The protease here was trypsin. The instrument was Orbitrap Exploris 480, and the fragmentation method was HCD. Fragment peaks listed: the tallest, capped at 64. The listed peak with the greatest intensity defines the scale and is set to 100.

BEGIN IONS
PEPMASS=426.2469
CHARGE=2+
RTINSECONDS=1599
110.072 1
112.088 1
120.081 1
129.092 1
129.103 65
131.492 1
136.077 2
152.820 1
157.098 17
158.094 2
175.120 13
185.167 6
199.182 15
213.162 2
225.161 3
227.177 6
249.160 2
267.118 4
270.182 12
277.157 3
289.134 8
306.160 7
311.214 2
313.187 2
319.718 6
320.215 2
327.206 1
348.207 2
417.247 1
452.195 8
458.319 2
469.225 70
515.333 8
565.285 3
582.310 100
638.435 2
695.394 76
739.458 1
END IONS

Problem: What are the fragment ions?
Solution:
mz,ion
175.120,y1
306.160,y2
469.225,y3
582.310,y4
695.394,y5
157.098,b2
270.182,b3
158.094,y1-NH3
289.134,y2-NH3
452.195,y3-NH3
565.285,y4-NH3
129.103,a2
185.167,int. VI-CO
199.182,int. IL-CO
213.162,int. VI
227.177,int. IL
249.160,int. LY-CO
277.157,int. LY
112.088,Imm-R-NH3
136.077,Imm-Y

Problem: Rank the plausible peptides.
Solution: GVILYMR
Confidence: 0.90
Other candidates: GVLLYMR, probability 0.05

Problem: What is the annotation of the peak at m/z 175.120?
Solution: m/z 175.120 is y1: the last residue (R), charge 1+.

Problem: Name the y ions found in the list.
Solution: y1, y2, y3, y4 and y5.

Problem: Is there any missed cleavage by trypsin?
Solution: The peptide contains none.

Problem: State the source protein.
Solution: Riboflavin biosynthesis protein RibBA (ribBA, A0A4P6HU99, Solidesulfovibrio carbinolicus), residues 288 to 294; it is shared, with other genes numbering 3.